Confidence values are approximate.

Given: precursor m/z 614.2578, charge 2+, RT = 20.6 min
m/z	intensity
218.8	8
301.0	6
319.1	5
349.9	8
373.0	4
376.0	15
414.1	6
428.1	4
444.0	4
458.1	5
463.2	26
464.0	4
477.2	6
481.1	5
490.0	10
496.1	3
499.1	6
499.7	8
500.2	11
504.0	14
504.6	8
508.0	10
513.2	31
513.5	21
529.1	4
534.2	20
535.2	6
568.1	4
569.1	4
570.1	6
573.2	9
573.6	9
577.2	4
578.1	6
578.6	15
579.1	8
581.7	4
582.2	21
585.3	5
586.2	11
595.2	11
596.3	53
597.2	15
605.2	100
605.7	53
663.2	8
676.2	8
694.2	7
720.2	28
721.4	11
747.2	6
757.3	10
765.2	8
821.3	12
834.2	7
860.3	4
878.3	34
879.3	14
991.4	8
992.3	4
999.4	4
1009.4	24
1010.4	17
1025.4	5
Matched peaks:
y3: 319.1
y4: 376.0
y5: 463.2
y6: 534.2
y7: 663.2
y8: 720.2
y9: 821.3
y10: 878.3
y11: 1009.4
y12^2: 578.6
b3: 349.9
b5: 508.0
b7: 694.2
b8: 765.2
y3-18: 301.0
y10-18: 860.3
y11-18: 991.4
b5-18: 490.0
b7-18: 676.2
b8-18: 747.2
b9-18: 834.2
a12: 1025.4
precursor-18^2: 605.2
y5 13C: 464.0
y6 13C: 535.2
y8 13C: 721.4
y10 13C: 879.3
y11 13C: 1010.4
First choice: AM(+15.99)MGTGEASGSGR 55%; else AMM(+15.99)GTGEASGSGR 45%
The doubt is over which residue is modified.
Neutral mass: 1226.501 Da

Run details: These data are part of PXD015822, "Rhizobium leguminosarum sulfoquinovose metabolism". The biological material was derived from Rhizobium cf. leguminosarum. Whole-cell lysates in SDS buffer, acetone precipitation, urea/thiourea resuspension, TCEP reduction, chloroacetamide alkylation, overnight trypsin digestion, C18 StageTip cleanup; label-free DDA on LTQ Orbitrap Elite. Sample conditions: material: whole cell lysate; treatment: sulfoquinovose. For digestion, trypsin was used. For these measurements the instrument was LTQ Orbitrap Elite and fragmentation was done by CID. Low-resolution MS/MS; allow 0.5 m/z on fragment masses.